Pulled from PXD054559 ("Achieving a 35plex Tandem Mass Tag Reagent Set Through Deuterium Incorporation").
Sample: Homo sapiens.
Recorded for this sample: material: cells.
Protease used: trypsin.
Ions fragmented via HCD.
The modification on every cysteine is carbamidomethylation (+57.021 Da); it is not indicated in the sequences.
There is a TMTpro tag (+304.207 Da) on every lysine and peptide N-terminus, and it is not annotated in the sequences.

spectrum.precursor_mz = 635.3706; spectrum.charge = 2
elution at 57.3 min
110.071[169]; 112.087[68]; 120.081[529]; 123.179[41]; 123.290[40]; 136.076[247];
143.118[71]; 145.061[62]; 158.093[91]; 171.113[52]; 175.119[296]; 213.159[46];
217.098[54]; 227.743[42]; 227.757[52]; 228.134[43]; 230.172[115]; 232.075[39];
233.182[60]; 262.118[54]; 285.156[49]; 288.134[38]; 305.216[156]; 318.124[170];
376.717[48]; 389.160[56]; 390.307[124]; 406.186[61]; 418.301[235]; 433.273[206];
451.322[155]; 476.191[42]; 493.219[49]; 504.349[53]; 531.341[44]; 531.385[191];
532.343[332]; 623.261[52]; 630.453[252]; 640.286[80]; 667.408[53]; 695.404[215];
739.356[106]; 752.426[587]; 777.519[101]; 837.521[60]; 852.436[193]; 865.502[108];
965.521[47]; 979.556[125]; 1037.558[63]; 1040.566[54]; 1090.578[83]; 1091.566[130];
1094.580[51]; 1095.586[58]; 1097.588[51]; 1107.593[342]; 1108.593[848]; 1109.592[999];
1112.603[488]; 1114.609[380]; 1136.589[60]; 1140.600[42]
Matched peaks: 112.087 immonium R-NH3 | 120.081 immonium F | 158.093 y(1)-NH3 | 175.119 y(1) | 305.216 intact tag | 318.124 y(2)-NH3 | 389.160 y(3)-NH3 | 390.307 a(1) | 406.186 y(3) | 418.301 b(1) | 476.191 y(4)-NH3 | 493.219 y(4) | 531.385 b(2) | 623.261 y(5)-NH3 | 630.453 b(3) | 640.286 y(5) | 739.356 y(6) | 777.519 b(4) | 852.436 y(7)
Top hit: IIVFSACR (prob. 99%)
PTMs: only the fixed ones | Elemental formula: C51[13C]7H97N13[15N]2O14S | Intensity explained: 29% | Bond coverage: 6 of 7 | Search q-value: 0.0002 | Protein's organism: Homo sapiens | Stretches of unproven order: A6-C7